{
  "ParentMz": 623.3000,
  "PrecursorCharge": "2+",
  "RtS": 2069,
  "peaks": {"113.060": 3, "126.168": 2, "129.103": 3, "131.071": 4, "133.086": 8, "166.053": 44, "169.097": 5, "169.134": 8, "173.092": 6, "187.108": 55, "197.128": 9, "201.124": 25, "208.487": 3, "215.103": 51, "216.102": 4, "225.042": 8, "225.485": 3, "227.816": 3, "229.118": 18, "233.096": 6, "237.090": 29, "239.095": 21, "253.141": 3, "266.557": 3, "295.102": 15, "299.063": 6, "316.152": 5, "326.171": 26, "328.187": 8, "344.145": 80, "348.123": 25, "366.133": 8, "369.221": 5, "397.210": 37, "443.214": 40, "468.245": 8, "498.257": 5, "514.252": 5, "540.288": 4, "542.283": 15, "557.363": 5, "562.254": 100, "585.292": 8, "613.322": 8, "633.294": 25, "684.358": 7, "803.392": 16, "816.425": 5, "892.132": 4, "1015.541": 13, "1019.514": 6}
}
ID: DVEVVAAPVEAM(+15.99) 0.90
Modified residues: oxidation on M12; Precursor mass error: -8.3 ppm; Bond coverage: 9 of 11; Source protein: Testis-expressed protein 13A (TEX13A, Q9BXU3); Residues: 199-210; Precursor neutral mass: 1244.585 Da; Residues whose order the peaks leave open: D1-V2, P8-V9
Fragment assignments: 562.254 (y5+), 344.145 (b3+), 187.108 (a2+), 215.103 (b2+), 166.053 (y1+), 443.214 (b4+), 397.210 (APVE internal), 237.090 (y2+), 326.171 (PVE internal), 348.123 (y3-H2O+), 201.124 (VE-CO internal), 633.294 (y6+), 229.118 (VE internal), 803.392 (y8+), 542.283 (b5+), 197.128 (PV internal), 613.322 (b6+), 366.133 (y3+), 169.134 (PV-CO internal), 328.187 (VEV internal), 684.358 (b7+), 173.092 (y2-CH4SO+), 169.097 (AP internal), 498.257 (y5-CH4SO+), 316.152 (a3+)

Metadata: The sample material stems from Homo sapiens. Fragmentation was done with HCD.